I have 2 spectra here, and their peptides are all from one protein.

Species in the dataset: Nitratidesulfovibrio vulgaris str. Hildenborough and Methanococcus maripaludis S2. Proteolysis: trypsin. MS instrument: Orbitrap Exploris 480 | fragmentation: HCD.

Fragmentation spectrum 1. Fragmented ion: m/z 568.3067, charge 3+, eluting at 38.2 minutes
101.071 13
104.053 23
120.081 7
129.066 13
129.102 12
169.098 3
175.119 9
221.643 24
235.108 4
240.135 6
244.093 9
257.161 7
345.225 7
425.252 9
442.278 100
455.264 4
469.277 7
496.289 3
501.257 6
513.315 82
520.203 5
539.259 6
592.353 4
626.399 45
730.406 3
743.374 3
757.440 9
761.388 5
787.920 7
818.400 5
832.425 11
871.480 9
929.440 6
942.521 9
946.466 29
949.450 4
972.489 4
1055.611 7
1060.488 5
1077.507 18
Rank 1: GADFEKLANMLAPAVR - 0.99
Annotated peaks: a2 at 101.071 | Imm-M at 104.053 | Imm-F at 120.081 | b2 at 129.066 | int. AP at 169.098 | y1 at 175.119 | y4^2 at 221.643 | int. APA at 240.135 | b3 at 244.093 | y5^2 at 257.161 | y3 at 345.225 | y4-NH3 at 425.252 | y4 at 442.278 | y5-NH3 at 496.289 | y5 at 513.315 | b5 at 520.203 | b10^2 at 539.259 | y11^2 at 592.353 | y6 at 626.399 | y13^2 at 730.406 | b7-H2O at 743.374 | y7 at 757.440 | b7 at 761.388 | y14^2 at 787.920 | b8 at 832.425 | y8 at 871.480 | b9-NH3 at 929.440 | y9 at 942.521 | b9 at 946.466 | y10 at 1055.611 | b10-NH3 at 1060.488 | b10 at 1077.507

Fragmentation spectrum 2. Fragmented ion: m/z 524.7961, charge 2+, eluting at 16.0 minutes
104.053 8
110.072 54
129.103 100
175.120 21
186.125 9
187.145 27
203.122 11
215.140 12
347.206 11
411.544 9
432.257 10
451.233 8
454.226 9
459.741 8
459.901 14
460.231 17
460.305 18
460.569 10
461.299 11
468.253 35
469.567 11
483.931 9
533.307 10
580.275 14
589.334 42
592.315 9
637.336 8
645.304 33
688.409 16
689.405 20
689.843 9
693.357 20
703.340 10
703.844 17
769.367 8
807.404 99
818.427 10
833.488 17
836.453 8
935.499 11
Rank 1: IKNLEFER - 0.99
Annotated peaks: y1 at 175.120 | y3 at 451.233 | y7-NH3^2 at 459.741 | y7^2 at 468.253 | y4 at 580.275 | y5 at 693.357 | y6 at 807.404 | y7 at 935.499

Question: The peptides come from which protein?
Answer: Acetyl-CoA decarbonylase/synthase complex subunit gamma (cdh, Q6LYL1, Methanococcus maripaludis).

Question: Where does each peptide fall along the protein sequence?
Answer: GADFEKLANMLAPAVR (47-62), IKNLEFER (114-121).

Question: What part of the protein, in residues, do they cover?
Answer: 5% (24 of 457 residues).